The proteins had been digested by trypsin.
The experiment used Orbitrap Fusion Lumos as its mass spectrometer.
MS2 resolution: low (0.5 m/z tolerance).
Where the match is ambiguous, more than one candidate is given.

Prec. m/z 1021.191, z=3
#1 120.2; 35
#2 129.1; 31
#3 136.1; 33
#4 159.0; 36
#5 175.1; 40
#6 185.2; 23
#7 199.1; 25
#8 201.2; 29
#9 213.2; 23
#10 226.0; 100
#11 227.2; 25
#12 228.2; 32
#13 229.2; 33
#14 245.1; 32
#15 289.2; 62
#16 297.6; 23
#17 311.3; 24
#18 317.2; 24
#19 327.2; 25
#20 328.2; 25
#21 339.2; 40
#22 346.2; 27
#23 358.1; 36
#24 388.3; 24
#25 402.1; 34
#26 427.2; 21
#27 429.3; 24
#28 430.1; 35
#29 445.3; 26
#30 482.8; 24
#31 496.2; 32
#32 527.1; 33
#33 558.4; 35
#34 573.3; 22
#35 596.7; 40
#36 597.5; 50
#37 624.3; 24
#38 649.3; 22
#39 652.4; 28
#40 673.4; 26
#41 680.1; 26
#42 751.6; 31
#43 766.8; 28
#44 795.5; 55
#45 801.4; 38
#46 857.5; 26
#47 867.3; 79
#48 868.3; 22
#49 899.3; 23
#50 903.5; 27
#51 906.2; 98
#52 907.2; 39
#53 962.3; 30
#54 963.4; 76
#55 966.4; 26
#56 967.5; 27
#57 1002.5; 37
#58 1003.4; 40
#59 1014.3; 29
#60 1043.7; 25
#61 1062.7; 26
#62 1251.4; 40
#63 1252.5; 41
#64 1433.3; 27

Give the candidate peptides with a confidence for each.
DSNLKPTFVIDELPQIGEVVW(+31.99)NFVNR, 0.90

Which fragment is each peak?
120.2 [immonium F] | 175.1 [y1] | 289.2 [y2] | 317.2 [b3] | 328.2 [b6 2+] | 388.3 [y3] | 430.1 [b4] | 558.4 [b10 2+ or b5] | 649.3 [y5] | 795.5 [y13 2+] | 867.3 [y6] | 868.3 [y6 isotope] | 903.5 [b8] | 906.2 [b16 2+] | 966.4 [y7] | 1002.5 [b9] | 1251.4 [y10] | 1252.5 [y21 2+]

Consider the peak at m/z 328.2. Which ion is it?
That peak, m/z 328.2, is b6 2+: the first 6 residues (DSNLKP), charge 2+.

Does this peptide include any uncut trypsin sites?
None.